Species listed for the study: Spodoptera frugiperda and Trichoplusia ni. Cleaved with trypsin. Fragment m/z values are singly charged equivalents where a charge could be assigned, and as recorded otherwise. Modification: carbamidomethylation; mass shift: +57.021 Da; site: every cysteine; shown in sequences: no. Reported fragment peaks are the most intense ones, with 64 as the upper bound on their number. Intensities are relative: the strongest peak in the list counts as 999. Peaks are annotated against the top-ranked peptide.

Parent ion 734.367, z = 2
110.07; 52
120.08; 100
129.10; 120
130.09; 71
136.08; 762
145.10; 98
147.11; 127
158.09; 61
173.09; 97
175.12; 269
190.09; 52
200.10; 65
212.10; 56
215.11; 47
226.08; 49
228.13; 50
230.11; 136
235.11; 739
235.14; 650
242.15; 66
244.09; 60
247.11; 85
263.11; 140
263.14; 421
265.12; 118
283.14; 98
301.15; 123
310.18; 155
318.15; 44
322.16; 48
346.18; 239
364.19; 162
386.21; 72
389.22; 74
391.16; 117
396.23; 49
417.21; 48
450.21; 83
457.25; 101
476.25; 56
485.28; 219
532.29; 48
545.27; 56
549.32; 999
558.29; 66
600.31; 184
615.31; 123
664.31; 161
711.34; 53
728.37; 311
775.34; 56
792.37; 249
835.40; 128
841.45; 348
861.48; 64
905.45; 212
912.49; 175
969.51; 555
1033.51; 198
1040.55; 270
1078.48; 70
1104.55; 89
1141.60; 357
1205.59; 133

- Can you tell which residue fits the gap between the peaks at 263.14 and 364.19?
  Gap: 101.05 | Match: threonine (T) | Residue mass: 101.05

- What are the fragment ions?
  175.12 is y_1 +R, 322.16 is y_2 +M[Oxidation], 450.21 is y_3 +Q, 664.31 is y_5 +DV, 792.37 is y_6 +Q, 905.45 is y_7 +L, 1033.51 is y_9 +GA, 1104.55 is y_10 +A, 1205.59 is y_11 +T, 263.14 is b_2 +VY, 364.19 is b_3 +T, 158.09 is y_1-NH3, 386.21 is y_3-CH4SO, 485.28 is y_4-CH4SO, 600.31 is y_5-CH4SO, 728.37 is y_6-CH4SO, 775.34 is y_6-NH3, 841.45 is y_7-CH4SO, 912.49 is y_8-CH4SO, 969.51 is y_9-CH4SO, 1040.55 is y_10-CH4SO, 1141.60 is y_11-CH4SO, 346.18 is b_3-H2O, 417.21 is b_4-H2O, 545.27 is b_6-H2O, 235.14 is a_2, 200.10 is internal AGA, 212.10 is internal TAG-H2O, 230.11 is internal TAG, 242.15 is internal GAL, 301.15 is internal TAGA, 136.08 is Y immonium

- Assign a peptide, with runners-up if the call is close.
  VYTAGALQDVQM[Oxidation]R
Estimated confidence: firm
Also possible: none close

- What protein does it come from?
  Eukaryotic translation initiation factor 4 gamma 2 (SFRICE_015756, A0A2H1WB92, Spodoptera frugiperda), residues 452 to 464 (shared; other genes: 1).

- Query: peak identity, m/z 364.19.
  The ion b_3 gives the peak at m/z 364.19; it corresponds to the first 3 residues (VYT), charge 1+.

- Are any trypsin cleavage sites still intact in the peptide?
  None present.

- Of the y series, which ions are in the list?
  y1, y2, y3, y5, y6, y7, y9, y10 and y11.